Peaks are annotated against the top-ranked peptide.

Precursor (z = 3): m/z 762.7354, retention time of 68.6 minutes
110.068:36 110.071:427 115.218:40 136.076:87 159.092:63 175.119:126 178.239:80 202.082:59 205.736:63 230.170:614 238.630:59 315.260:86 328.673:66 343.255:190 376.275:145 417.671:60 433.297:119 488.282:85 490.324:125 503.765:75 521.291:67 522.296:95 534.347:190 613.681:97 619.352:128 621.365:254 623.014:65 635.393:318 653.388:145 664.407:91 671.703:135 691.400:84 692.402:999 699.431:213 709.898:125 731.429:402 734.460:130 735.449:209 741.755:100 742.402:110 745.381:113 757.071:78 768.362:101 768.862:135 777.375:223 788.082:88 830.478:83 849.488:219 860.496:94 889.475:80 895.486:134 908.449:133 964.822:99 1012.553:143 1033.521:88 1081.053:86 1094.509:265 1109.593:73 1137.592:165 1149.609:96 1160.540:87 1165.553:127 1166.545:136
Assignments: y1 at 376.275 | y2 at 433.297 | y3 at 534.347 | y4 at 635.393 | y5 at 734.460 | y6 at 849.488 | y7 at 1012.553 | y8 at 1149.609 | b1 at 343.255 | b2 at 490.324 | b3 at 653.388 | b5 at 895.486 | b7 at 1137.592 | b10-NH3++ at 768.362 | a1 at 315.260 | a7 at 1109.593 | imm. H at 110.071 | imm. Y at 136.076 | intact tag at 230.170 | b10-NH3++ isotope at 768.862
Potential peptides:
#1 [TMT6plex]-IFYNQQNHYDVTTGK[TMT6plex] - confident
PTMs: a TMT 6/10/11-plex tag on the N-terminus and a TMT 6/10/11-plex tag on K15; Formula: C98[13C]8H158N24[15N]2O30; Calculated mass: 2285.1846 Da; Precursor error: -0.1 ppm; Explained intensity: 39%; Cleavages seen: 12 of 14; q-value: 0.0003; Observed mass: 2285.184 Da; Stretches of unproven order: N4-Q5, Q6-N7

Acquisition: Species: Felis catus. Experimental condition: material: kidney medulla. Digestion was done with trypsin. Instrument for these spectra: Orbitrap Fusion Lumos.